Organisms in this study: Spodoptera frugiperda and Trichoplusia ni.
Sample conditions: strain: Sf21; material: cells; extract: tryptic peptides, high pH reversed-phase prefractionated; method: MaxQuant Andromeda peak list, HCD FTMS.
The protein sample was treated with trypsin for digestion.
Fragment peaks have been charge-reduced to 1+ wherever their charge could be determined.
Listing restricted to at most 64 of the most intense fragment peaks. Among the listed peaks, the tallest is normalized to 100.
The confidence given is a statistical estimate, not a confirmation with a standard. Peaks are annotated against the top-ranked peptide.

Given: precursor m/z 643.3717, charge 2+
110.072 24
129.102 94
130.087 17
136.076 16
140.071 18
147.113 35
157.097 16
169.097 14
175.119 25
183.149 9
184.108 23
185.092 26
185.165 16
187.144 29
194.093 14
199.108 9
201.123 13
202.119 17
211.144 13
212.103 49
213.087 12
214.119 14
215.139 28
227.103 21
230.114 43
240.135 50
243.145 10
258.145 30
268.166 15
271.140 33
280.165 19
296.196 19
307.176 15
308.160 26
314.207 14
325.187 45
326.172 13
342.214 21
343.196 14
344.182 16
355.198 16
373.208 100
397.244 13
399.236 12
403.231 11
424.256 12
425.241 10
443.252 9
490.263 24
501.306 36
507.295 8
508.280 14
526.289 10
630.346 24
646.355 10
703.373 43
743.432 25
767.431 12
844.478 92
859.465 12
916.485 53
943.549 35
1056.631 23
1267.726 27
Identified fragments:
129.102	y1-18
130.087	y1-17
147.113	y1
187.144	internal-TL-28
199.108	internal-PE-28
201.123	internal-VT
202.119	a2
212.103	b2-18
213.087	b2-17
215.139	internal-TL
227.103	internal-PE
230.114	b2
258.145	y2-18
296.196	internal-TLV-18
314.207	internal-TLV
325.187	b3-18
326.172	b3-17
343.196	b3
344.182	internal-TIE
355.198	y3-18
373.208	y3
424.256	b4-18
425.241	b4-17
443.252	internal-VTIE
501.306	y4
526.289	b5-17
630.346	y5
743.432	y6
767.431	b7-18
844.478	y7
943.549	y8
1056.631	y9
ID: QTLVTIEKPEK [very high]
Modified residues: none
Molecular formula: C57H100N14O19
Theoretical neutral mass: 1284.7289 Da
Error: -0.1 ppm
Matched intensity: 59%
Cleavages seen: 8 of 10
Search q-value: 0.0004
Neutral mass: 1284.729 Da
Order not shown by the fragments: Q1-T2, P9-E10